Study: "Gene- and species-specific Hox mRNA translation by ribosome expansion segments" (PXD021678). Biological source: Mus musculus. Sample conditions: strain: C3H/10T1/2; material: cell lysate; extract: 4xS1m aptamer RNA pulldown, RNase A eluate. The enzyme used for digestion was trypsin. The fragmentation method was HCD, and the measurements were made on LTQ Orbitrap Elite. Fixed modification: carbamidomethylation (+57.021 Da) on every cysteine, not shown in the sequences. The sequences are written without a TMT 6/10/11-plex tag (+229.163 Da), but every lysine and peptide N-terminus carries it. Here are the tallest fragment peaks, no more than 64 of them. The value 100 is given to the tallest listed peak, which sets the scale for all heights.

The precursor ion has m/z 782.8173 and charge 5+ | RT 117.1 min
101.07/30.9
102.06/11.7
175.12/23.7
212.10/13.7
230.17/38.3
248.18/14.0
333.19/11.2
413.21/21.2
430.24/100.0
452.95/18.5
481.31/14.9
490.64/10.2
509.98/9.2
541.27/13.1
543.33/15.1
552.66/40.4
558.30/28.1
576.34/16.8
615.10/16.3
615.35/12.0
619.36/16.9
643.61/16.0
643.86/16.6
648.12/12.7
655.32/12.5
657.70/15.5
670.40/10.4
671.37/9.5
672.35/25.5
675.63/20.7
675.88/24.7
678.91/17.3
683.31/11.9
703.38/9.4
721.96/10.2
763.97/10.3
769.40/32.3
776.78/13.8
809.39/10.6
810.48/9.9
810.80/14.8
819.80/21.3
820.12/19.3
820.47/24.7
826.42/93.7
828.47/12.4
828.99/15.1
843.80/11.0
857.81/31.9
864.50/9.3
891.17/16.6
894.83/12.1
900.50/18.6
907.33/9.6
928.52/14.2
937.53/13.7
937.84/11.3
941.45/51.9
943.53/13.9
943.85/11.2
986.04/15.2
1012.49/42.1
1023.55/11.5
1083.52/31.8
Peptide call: RGPARPRPAPAIGEAEDKENQQAAN[+0.9840]GPNQPSAR 0.99
Formula: C158[13C]8H271N53[15N]2O54 | Calculated mass: 3909.0360 Da | Error: +3.6 ppm | Bonds covered: 21 of 32 | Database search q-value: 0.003 | Species: Mus musculus | Measured neutral mass: 3909.050 Da | Stretches of unproven order: R1-A11, S31-A32
Ions assigned: y4 (430.24); y8 (826.42); y9 (941.45); y10 (1012.49); b14+++ (552.66); intact tag (230.17); y7 (769.40); b20+++ (857.81); y11 (1083.52); immonium Q (101.07); y5 (558.30); y6 (672.35); y1 (175.12); b19+++ (819.80); y4-NH3 (413.21); b21+++ (900.50); b11+++ (452.95); b11++ (678.91); b16+++ (619.36); b15+++ (576.34); b17+++ (657.70); b17++ (986.04); b16++ (928.52); b18+++ (776.78); int. PN (212.10); y5-NH3 (541.27); y6-NH3 (655.32); immonium E (102.06); y3 (333.19); y8-NH3 (809.39); b11-NH3++ (670.40); b13++ (763.97); b12+++ (490.64)